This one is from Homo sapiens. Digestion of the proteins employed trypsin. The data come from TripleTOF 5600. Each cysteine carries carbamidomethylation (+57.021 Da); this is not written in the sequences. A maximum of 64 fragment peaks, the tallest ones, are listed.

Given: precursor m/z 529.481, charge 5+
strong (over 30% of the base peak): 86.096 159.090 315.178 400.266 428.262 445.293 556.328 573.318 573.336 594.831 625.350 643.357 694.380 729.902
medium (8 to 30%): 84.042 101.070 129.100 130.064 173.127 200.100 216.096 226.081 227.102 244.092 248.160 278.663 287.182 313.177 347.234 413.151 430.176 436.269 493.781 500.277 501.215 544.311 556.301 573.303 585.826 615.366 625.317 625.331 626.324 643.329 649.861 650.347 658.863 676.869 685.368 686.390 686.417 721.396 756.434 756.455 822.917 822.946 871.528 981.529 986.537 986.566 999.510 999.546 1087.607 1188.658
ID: RSALQSINEWAAQTTDGKLPEVTK 0.99
Modifications: none
Elemental formula: C114H187N33O39
Theoretical neutral mass: 2642.3664 Da
Intensity explained: 71%
Bond coverage: 17 of 23
Ion assignments:
428.262 → b4
315.178 → b3
643.357 → b6
694.380 → y13^2
556.328 → b5
573.318 → y5
729.902 → y14^2
625.350 → b6-H2O
594.831 → y11^2
86.096 → immonium L/I
159.090 → immonium W
822.946 → y15^2
650.347 → y12-NH3^2
658.863 → y12^2
248.160 → y2
244.092 → int. NE
686.417 → y6
544.311 → y10^2
1087.607 → y10
430.176 → int. NEW
287.182 → a3
871.528 → y8
493.781 → y9^2
999.510 → b9
1188.658 → y11
756.434 → b7
986.566 → y9
615.366 → a6
436.269 → y8^2
556.301 → y5-NH3
626.324 → b6-NH3
981.529 → b9-H2O
649.861 → y12-H2O^2
313.177 → b6-H2O^2
500.277 → b9^2
685.368 → y13-H2O^2
501.215 → int. NEWA
721.396 → y14-NH3^2
347.234 → y3
278.663 → b5^2
585.826 → y11-H2O^2